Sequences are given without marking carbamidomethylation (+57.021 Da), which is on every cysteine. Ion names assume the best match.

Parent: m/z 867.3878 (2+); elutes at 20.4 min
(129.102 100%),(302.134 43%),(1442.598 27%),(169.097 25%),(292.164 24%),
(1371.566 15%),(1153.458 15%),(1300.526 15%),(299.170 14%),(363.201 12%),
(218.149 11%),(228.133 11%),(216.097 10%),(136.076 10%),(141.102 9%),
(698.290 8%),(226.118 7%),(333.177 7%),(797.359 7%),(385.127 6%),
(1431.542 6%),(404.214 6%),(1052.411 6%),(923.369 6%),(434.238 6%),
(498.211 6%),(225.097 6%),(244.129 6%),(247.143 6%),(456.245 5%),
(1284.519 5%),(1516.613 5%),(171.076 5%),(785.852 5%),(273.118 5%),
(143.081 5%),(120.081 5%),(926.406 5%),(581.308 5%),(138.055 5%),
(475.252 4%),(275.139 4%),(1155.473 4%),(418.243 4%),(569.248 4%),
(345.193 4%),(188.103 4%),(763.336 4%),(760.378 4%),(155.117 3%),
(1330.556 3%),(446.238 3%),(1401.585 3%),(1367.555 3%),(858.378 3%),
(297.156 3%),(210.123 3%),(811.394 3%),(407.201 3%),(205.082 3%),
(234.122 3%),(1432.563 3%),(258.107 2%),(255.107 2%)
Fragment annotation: 1442.60 y13 | 292.16 b2 | 1371.57 y12 | 1153.46 y10 | 1300.53 y11 | 363.20 b3 | 218.15 y2 | 136.08 immonium Y | 333.18 y3 | 404.21 y4 | 1052.41 y9 | 923.37 y8 | 434.24 b4 | 1516.61 b13 | 785.85 y14²⁺ | 120.08 immonium F | 581.31 b5 | 475.25 y5 | 275.14 b2-NH3 | 418.24 int(KAAF) | 345.19 b3-H2O | 763.34 y7 | 1330.56 b11 | 1401.59 b12 | 858.38 parent-H2O²⁺ | 811.39 b7 | 258.11 int(AAD)
Call: YKAAFTECCQAADKA
Confidence: 99%
Mods: only the fixed ones
Precursor error: +3.5 ppm
Intensity explained: 38%
Bond coverage: 12 of 14
Protein: Albumin (ALB, P02768)
Position in protein: 185-199
Protein's organism: Homo sapiens
Observed mass: 1732.761 Da

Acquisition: In terms of species, the sample is from Homo sapiens. Conditions of this sample: material: urine; clinical group: healthy; extract: protein fraction (ultrafiltration retentate, digested); fraction: fraction 6; method: LC-MS/MS, Q Exactive. Peptides were fragmented with HCD.